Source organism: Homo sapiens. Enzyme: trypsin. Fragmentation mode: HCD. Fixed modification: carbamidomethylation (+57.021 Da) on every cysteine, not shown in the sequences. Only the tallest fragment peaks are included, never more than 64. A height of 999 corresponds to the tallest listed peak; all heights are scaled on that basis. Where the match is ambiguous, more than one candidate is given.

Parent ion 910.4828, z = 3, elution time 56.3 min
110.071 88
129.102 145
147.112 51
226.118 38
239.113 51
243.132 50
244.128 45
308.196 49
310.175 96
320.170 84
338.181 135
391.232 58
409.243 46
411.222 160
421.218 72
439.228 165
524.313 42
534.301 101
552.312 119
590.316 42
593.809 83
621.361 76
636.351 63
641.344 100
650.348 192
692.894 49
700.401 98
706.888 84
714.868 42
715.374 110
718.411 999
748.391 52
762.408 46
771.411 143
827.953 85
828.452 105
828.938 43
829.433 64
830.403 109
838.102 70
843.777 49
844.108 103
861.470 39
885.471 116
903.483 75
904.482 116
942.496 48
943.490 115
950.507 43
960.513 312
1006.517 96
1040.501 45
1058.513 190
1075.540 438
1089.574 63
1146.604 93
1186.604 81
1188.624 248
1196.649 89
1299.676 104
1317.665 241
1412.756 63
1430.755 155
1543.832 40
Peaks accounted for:
y1	147.112
y2	310.175
y3	411.222
y5	621.361
y6	718.411
y8	903.483
y9	960.513
y10	1075.540
y11	1188.624
y12	1317.665
y13	1430.755
y14	1543.832
y19 2+	1089.574
y22 3+	843.777
b3	338.181
b4	439.228
b5	552.312
b6	715.374
b7	830.403
b8	943.490
b9	1058.513
b10	1186.604
b10 2+	593.809
b11 2+	650.348
b12 2+	706.888
b13 2+	771.411
b14 2+	827.953
b15 2+	885.471
b17 2+	942.496
b18 2+	1006.517
y1-H2O	129.102
y6-H2O	700.401
y7-H2O	828.452
b3-H2O	320.170
b4-H2O	421.218
b5-H2O	534.301
b9-H2O	1040.501
b11-H2O 2+	641.344
b13-H2O 2+	762.408
a5	524.313
prec-H2O 3+	904.482
int QP	226.118
int HT	239.113
int IE	243.132
int DK	244.128
int PPL	308.196
int PPLT	409.243
Imm-H	110.071
y22 3+ isotope	844.108
Best match: ISHTLYDLDKIIELN[Deamidated]GGQPPLTYK
P(correct): 0.99
Mods: deamidation on N15 | Precursor mass error: -2.1 ppm | Cleavages seen: 21 of 23 | Protein match: Cryptochrome-1 (CRY1, Q16526) | Organism: Homo sapiens | Observed mass: 2728.427 Da | Order taken from the database: I1-S2, P20-L21